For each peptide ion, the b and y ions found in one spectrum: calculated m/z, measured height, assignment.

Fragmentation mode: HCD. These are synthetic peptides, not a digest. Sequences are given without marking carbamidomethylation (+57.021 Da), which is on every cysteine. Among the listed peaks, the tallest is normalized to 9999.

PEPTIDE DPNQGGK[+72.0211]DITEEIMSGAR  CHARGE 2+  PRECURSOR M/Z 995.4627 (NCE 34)
175.119 | 4113 y1
213.087 | 1766 b2
246.156 | 539 y2
303.178 | 1556 y3
327.130 | 1876 b3
390.210 | 2893 y4
455.188 | 1689 b4
512.210 | 936 b5
521.250 | 3855 y5
569.231 | 1251 b6
634.334 | 2785 y6
763.377 | 3010 y7
769.348 | 1269 b7
884.374 | 981 b8
892.419 | 2983 y8
937.949 | 444 y17^2
993.467 | 9096 y9
1098.506 | 397 b10
1106.551 | 5541 y10
1221.578 | 8632 y11
1227.549 | 604 b11
1356.591 | 837 b12
1421.694 | 2793 y12
1478.716 | 4973 y13
1535.737 | 9999 y14
1663.796 | 1521 y15
1777.839 | 597 y16

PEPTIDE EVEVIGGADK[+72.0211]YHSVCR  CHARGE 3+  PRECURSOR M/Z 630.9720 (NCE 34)
175.119 | 7948 y1
229.118 | 9999 b2
358.161 | 7192 b3
457.229 | 2279 b4
632.791 | 3278 y10^2
661.301 | 4067 y11^2
1321.595 | 1539 y11

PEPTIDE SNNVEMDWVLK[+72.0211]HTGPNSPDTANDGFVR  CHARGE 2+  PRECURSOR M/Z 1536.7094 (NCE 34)
175.119 | 2062 y1
202.082 | 1529 b2
274.187 | 204 y2
316.125 | 1903 b3
415.194 | 1927 b4
478.277 | 9999 y4
544.236 | 982 b5
593.304 | 592 y5
675.277 | 277 b6
707.347 | 799 y6
778.384 | 949 y7
790.304 | 707 b7
842.887 | 235 y16^2
879.432 | 5356 y8
942.945 | 235 y17^2
976.383 | 846 b8
994.459 | 294 y9
1075.451 | 396 b9
1091.512 | 1637 y10
1178.544 | 817 y11
1292.587 | 269 y12
1389.639 | 1546 y13
1446.661 | 2695 y14
1449.654 | 489 b26^2
1547.708 | 1844 y15
1684.767 | 1782 y16
1884.883 | 382 y17
1997.968 | 457 y18

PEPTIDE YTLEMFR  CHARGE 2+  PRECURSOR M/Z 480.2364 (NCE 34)
175.119 | 4653 y1
265.118 | 1171 b2
322.187 | 899 y2
453.228 | 3486 y3
582.270 | 4372 y4
695.354 | 9999 y5
796.402 | 5292 y6